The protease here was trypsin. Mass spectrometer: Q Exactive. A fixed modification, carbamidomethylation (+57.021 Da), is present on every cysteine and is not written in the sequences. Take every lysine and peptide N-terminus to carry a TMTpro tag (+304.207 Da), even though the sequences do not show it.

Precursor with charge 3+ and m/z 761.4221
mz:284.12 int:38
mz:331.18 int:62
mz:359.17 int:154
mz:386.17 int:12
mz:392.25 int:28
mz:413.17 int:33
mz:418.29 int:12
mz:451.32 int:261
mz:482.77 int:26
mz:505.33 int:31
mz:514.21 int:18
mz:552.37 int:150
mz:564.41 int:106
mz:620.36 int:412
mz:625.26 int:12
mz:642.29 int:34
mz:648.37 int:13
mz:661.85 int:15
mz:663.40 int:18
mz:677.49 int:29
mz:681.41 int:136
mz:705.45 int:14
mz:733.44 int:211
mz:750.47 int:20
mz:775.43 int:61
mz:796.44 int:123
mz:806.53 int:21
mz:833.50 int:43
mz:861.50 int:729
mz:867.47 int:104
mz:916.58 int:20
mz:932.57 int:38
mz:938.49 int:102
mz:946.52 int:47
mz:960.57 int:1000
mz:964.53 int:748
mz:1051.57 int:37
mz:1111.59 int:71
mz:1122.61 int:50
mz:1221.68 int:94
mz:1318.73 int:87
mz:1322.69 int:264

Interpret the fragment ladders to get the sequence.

Neutral precursor mass: 2281.244 Da, from m/z 761.4221 at charge 3+.

From the C-terminus, the y series, with water plus one proton (19.018) as its origin:
y1 451.32: +432.30 = K(+304.21)
y2 552.37: +101.05 = T
y3 681.41: +129.04 = E
y4 796.44: +115.03 = D
y5 867.47: +71.03 = A
y6 964.53: +97.06 = P
y7 1111.59: +147.06 = F
y9 1322.69: +211.10 = maybe N + P; order not shown
From the last y ion up to MH+: 959.56 = residues left unassigned

The b series is read from the N-terminus and starts from a proton (1.007):
b1 392.25: +391.24 = S with the terminal +304.21
b2 505.33: +113.08 = L/I
b3 620.36: +115.03 = D
b4 733.44: +113.08 = L/I
b5 861.50: +128.06 = Q
b6 960.57: +99.07 = V
b? 1318.73: +358.16 = residues left unassigned

That gives SLDLQV<211.10>FPADETK; these steps do not settle the rest. I and L are not distinguished.

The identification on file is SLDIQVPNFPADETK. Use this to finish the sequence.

The gap of 211.10 is PN, calculated 211.096.
Peptide mass: 2281.245 Da (calculated).

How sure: 0.99
Fragment assignments: 284.12 is int. PAD; 359.17 is int. PNF; 392.25 is b1; 413.17 is int. PADE; 451.32 is y1; 482.77 is y6++; 505.33 is b2; 514.21 is int. PADET; 552.37 is y2; 620.36 is b3; 642.29 is int. PNFPAD; 661.85 is y9++; 663.40 is y3-H2O; 681.41 is y3; 705.45 is a4; 733.44 is b4; 796.44 is y4; 833.50 is a5; 861.50 is b5; 867.47 is y5; 932.57 is a6; 946.52 is y6-H2O; 960.57 is b6; 964.53 is y6; 1111.59 is y7; 1318.73 is b9; 1322.69 is y9